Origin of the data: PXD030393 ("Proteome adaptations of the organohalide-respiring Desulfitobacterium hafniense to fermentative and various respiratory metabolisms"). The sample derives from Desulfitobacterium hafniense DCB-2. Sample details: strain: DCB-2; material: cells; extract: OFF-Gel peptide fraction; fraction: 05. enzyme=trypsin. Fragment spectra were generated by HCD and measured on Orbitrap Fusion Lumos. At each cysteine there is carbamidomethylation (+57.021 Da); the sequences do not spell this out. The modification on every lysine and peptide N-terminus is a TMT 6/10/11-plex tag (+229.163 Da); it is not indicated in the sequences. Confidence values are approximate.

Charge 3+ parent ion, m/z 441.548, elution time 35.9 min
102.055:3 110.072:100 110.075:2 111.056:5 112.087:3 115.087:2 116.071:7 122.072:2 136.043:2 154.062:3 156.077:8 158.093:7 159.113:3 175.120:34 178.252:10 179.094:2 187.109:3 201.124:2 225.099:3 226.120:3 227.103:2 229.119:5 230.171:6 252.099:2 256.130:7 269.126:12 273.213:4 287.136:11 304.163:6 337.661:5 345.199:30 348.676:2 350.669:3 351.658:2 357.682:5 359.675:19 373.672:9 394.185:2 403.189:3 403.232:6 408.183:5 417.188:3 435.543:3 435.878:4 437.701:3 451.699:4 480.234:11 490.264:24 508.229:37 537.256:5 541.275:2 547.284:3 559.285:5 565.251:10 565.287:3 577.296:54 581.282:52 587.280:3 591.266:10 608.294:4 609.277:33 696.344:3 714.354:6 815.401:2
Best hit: DM(diox)THSSVER
Estimated probability: 0.90
Explained intensity: 77%
Protein's organism: Desulfitobacterium hafniense
Stretches of unproven order: none
Peak labels: 102.06 imm(E), 110.07 imm(H), 112.09 imm(R-17), 158.09 y1-17, 159.11 internal SV-28, 175.12 y1, 187.11 internal SV, 201.12 internal VE-28, 225.10 internal HS, 229.12 internal VE, 230.17 whole tag, 287.14 y2-17, 304.16 y2, 345.20 b1, 348.68 y6-18^2+, 357.68 y6^2+, 373.67 b4^2+, 403.23 y3, 408.18 b5-18^2+, 417.19 b5^2+, 435.54 prec-18^3+, 451.70 b6-18^2+, 480.23 a2, 490.26 y4, 508.23 b2, 559.29 y5-18, 577.30 y5, 581.28 a3, 591.27 b3-18, 609.28 b3, 696.34 y6-18, 714.35 y6, 815.40 y7